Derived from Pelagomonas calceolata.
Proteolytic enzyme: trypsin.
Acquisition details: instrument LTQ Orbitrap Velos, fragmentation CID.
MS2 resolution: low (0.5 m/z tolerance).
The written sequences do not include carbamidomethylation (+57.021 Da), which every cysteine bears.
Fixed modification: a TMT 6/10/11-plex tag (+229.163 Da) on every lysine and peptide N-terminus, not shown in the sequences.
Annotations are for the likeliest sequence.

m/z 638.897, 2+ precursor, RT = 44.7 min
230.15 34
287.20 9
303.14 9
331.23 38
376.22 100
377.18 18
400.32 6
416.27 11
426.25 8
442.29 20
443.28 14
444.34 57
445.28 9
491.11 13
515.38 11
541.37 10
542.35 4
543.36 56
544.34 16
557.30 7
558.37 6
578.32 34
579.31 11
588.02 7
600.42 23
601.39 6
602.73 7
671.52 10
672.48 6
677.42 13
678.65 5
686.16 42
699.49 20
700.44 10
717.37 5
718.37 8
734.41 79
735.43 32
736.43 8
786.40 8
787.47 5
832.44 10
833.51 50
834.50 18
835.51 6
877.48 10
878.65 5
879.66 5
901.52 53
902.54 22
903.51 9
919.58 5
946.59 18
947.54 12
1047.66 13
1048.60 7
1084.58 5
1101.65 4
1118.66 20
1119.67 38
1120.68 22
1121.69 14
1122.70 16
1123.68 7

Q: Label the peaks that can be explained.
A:
376.22,y1
578.32,y3
677.42,y4
734.41,y5
833.51,y6
946.59,y7
331.23,b1
444.34,b2
543.36,b3
600.42,b4
699.49,b5
786.40,b6
901.52,b7
717.37,y5-NH3
426.25,b2-H2O
303.14,a1
416.27,a2
515.38,a3
671.52,a5
377.18,y1 isotope
445.28,b2 isotope
544.34,b3 isotope
579.31,y3 isotope
601.39,b4 isotope
700.44,b5 isotope
735.43,y5 isotope
787.47,b6 isotope
834.50,y6 isotope
902.54,b7 isotope
947.54,y7 isotope

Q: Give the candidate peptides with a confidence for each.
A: TLVGVSDK
Match confidence: almost certain
Alternatives: none close

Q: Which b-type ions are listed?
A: b1, b2, b3, b4, b5, b6 and b7.

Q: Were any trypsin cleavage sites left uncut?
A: Missed cleavages: none.

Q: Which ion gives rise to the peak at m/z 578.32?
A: At m/z 578.32 the ion is y3, which denotes the last 3 residues (SDK), charge 1+.

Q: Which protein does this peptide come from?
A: Uncharacterized protein (PECAL_4P01680, A0A8J2STX4), residues 444 to 451.